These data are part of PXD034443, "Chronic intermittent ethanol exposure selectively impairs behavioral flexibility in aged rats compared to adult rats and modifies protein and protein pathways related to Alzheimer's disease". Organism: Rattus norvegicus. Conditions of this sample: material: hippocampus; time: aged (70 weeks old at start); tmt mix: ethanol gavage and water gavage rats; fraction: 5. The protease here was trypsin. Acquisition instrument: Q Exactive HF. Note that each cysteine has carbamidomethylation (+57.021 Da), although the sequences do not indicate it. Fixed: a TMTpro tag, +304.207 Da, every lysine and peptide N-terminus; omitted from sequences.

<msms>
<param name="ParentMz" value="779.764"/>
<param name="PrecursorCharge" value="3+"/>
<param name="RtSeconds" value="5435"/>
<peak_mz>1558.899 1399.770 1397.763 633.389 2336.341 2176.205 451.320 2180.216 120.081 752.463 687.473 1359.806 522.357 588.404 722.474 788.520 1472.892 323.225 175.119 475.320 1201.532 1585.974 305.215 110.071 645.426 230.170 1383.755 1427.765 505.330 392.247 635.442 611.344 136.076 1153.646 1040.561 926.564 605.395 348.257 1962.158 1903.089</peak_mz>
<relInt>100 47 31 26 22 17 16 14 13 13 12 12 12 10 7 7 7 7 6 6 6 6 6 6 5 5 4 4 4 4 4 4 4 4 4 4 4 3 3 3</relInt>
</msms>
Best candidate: AVLVTGCDSGFGFSLAK
Reliability: 0.99
Other candidates: -
Modifications: only the fixed ones; Molecular formula: C93[13C]14H171N21[15N]4O30S; Intensity explained: 22%; Bonds covered: 9 of 16; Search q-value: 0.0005; Neutral mass: 2336.270 Da; Order not shown by the fragments: A1-V2, G6-F11, G12-F13
Assigned peaks:
120.081: immonium F
305.215: intact tag
348.257: a1
451.320: y1
475.320: b2
505.330: y2-NH3
522.357: y2
588.404: b3
635.442: y3
687.473: b4
722.474: y4
788.520: b5
926.564: y6